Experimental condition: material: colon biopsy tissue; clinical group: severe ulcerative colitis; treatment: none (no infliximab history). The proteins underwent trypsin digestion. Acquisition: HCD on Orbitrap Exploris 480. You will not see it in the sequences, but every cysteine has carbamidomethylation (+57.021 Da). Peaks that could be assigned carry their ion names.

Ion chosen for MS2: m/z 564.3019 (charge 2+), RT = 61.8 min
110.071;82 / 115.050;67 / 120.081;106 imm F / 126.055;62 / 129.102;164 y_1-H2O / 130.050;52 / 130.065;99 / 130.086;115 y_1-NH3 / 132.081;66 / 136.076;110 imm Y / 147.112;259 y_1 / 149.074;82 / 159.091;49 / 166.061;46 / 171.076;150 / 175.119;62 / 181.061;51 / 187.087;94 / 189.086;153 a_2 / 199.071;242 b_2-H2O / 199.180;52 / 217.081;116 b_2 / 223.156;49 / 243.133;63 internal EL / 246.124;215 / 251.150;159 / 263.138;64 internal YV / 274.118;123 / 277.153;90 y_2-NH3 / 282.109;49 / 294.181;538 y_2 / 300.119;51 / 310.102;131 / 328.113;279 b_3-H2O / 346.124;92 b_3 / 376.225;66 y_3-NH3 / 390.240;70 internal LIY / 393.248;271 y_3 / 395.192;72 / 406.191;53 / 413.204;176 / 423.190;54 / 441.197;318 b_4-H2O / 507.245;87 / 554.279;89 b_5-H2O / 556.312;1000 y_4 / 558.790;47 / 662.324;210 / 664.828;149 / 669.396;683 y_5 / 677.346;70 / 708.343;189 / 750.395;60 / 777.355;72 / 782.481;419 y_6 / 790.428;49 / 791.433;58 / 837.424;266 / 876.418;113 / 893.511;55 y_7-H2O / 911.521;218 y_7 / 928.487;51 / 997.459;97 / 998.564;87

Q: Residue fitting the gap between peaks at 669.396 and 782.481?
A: With a residue mass of 113.084, leucine or isoleucine (L/I) matches the gap of 113.085.

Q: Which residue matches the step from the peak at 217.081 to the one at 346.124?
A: Gap of 129.043 observed, consistent with residue mass 129.043 for glutamate (E).

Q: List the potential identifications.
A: ESELIYVFK 99%